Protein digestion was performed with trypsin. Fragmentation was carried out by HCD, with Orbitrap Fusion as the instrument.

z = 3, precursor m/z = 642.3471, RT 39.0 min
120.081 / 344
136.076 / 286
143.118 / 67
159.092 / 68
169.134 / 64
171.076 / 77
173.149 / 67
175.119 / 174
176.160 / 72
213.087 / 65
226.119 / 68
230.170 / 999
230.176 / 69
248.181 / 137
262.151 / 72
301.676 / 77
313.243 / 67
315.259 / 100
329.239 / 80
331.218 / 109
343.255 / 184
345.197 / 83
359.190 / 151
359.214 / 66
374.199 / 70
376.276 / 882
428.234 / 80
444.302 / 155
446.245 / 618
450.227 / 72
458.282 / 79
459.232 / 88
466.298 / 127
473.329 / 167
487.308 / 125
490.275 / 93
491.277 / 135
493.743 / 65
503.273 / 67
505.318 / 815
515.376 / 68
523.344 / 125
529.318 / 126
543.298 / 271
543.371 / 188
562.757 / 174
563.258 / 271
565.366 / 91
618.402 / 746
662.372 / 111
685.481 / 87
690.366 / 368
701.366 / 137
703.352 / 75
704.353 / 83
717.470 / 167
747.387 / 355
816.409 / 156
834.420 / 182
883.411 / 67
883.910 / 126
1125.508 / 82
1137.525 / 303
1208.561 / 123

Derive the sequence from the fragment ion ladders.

Precursor m/z 642.3471, charge 3+, neutral mass 1924.019 Da.

y series, reading in from the C-terminus, initial value water plus a proton (19.018):
y1 376.276: +357.258 = K(+229.16)
y2 505.318: +129.042 = E
y3 618.402: +113.084 = L/I
y4 717.470: +99.068 = V
Step from the final y ion to the whole peptide (MH+): 1207.56 = a gap, left open

b ladder from the N-terminus, baseline proton = 1.007:
b1 331.218: +330.211 = T with the terminal +229.16
b2 446.245: +115.027 = D
b3 543.298: +97.053 = P
b4 690.366: +147.068 = F
b5 747.387: +57.021 = G
b6 834.420: +87.033 = S
b 1137.525: +303.105 = a gap, left open
b 1208.561: +71.036 = A

Result: [TMT6plex]-TDPFGS<gap 303.105>AVLEK[TMT6plex], incomplete where a mass is shown. L is written for L/I.

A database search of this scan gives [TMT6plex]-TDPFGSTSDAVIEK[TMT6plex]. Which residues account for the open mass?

- TSD: calculated 303.107, observed 303.105
Whole peptide: calculated 1924.020 Da, measured 1924.019.

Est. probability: 99%
Fragment ions:
376.276	y1+
505.318	y2+
618.402	y3+
717.470	y4+
331.218	b1+
446.245	b2+
543.298	b3+
690.366	b4+
747.387	b5+
834.420	b6+
1137.525	b9+
1208.561	b10+
487.308	y2-H2O+
428.234	b2-H2O+
816.409	b6-H2O+
662.372	a4+
213.087	internal DP
120.081	Imm-F
230.170	tag ion